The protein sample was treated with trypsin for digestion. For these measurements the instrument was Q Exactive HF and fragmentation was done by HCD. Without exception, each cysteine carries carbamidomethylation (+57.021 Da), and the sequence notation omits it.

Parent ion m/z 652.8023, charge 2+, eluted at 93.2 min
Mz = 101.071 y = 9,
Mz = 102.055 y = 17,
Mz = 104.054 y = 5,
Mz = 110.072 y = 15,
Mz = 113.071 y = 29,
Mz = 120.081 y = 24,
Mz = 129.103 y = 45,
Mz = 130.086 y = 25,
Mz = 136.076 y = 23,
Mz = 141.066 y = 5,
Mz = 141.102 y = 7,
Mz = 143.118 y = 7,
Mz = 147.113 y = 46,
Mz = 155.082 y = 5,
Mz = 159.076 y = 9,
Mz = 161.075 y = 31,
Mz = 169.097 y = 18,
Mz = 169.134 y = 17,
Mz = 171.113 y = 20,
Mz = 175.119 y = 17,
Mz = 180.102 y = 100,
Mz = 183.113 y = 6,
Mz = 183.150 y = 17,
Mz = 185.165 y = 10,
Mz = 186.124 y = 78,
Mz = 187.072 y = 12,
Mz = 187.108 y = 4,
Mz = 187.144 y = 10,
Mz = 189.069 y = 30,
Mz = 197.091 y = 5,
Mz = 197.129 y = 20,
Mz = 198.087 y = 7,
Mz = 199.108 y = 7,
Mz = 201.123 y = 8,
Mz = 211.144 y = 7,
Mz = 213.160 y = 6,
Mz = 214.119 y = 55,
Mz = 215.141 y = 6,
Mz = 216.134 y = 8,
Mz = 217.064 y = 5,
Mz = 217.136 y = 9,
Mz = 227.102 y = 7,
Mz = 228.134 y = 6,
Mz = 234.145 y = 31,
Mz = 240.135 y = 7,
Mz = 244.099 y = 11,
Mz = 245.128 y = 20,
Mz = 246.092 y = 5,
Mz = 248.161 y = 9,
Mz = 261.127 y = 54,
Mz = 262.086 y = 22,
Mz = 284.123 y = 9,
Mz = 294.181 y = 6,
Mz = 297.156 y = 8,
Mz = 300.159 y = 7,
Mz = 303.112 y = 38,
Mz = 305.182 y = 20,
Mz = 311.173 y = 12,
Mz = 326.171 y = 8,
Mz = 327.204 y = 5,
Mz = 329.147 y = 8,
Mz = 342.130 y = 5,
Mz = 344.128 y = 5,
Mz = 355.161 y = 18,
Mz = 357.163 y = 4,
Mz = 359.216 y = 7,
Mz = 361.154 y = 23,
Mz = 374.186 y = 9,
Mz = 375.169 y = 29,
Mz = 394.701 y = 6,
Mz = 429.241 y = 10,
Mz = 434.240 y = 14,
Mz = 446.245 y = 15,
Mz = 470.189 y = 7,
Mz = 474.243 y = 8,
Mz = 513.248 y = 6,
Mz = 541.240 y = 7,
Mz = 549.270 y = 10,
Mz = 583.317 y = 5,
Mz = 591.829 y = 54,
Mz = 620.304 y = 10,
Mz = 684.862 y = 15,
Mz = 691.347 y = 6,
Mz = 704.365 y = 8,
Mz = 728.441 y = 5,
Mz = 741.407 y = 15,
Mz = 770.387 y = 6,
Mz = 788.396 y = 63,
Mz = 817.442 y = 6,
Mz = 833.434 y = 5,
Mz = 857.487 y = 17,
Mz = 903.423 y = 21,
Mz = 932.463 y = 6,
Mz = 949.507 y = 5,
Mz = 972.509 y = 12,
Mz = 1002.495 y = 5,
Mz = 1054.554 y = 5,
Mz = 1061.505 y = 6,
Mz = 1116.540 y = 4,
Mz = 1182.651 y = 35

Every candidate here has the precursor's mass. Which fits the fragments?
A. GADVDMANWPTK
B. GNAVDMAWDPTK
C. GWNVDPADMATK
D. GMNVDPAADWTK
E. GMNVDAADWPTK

Answer D: GMNVDPAADWTK. Compare the matched b and y ions: 3 for A, 2 for B, 3 for C, 13 for D and 9 for E.

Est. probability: 0.99
Peak labels: 104.05 is immonium M, 129.10 is y1-H2O, 130.09 is y1-NH3, 147.11 is y1, 161.08 is a2, 189.07 is b2, 240.14 is int. PAA, 248.16 is y2, 284.12 is int. DPA, 303.11 is b3, 329.15 is int. NVD, 355.16 is int. DPAA, 394.70 is y7++, 434.24 is y3, 541.24 is int. PAADW, 549.27 is y4, 620.30 is y5, 691.35 is y6, 770.39 is y7-H2O, 788.40 is y7, 903.42 is y8, 1002.50 is y9, 1116.54 is y10
Further peaks fit a co-eluting peptide: IM(+15.99)NVIGEPIDERGPIASK, charge 3, m/z 652.35; its peaks: 234.15 is y2, 261.13 is b2, 305.18 is y3, 375.17 is b3, 474.24 is b4, 728.44 is y7, 857.49 is y8, 972.51 is y9, 1182.65 is y11